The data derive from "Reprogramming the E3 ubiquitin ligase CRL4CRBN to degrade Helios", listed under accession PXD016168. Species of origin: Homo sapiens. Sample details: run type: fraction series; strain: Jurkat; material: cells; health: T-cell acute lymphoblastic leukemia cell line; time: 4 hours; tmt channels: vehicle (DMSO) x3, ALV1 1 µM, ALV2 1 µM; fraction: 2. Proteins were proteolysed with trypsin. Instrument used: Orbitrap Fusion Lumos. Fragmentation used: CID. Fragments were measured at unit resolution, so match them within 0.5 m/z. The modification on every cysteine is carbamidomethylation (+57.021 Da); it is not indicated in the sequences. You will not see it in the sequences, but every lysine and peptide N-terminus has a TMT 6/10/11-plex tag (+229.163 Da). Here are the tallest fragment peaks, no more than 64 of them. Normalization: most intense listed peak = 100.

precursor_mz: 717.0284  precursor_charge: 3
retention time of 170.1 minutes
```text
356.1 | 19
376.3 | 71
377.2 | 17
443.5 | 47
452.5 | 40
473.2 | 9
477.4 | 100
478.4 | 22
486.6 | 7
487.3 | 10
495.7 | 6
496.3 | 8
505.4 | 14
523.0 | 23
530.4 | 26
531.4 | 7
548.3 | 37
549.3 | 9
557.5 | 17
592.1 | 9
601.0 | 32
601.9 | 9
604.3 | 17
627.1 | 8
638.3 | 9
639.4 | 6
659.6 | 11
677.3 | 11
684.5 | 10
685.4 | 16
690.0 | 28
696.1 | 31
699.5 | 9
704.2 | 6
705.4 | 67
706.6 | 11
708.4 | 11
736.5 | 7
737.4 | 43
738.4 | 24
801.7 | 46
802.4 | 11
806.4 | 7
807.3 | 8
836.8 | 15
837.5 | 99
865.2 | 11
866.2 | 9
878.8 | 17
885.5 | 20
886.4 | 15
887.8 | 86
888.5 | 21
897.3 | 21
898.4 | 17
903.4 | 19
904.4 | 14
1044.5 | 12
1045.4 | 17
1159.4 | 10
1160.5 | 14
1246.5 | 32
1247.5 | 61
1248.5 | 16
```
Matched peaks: y1 +K 376.3; y2 +T 477.4; y3 +A 548.3; y4 +E 677.3; y5 +E 806.4; y6 +P 903.4; y6++ 452.5; y7++ +S 495.7; y9++ +FS[Formyl] 627.1; b4 638.3; b5 +V 737.4; b6 +C 897.3; b7 +F 1044.5; b7++ 523.0; b8 +S[Formyl] 1159.4; b9 +S 1246.5; b12++ +PEE 801.7; b13++ +A 836.8; b14++ +T 887.8; y6-H2O 885.5; y7-H2O++ 486.6; b3-H2O 473.2; y1 M+1 377.2; y2 M+1 478.4; y3 M+1 549.3; b5 M+1 738.4; y6 M+1 904.4
Call: GFGFVCFS[Formyl]SPEEATK - medium, 80%; or GFGFVCFSS[Formyl]PEEATK - very low, 10%
Localization is not certain.
Neutral mass: 2148.063 Da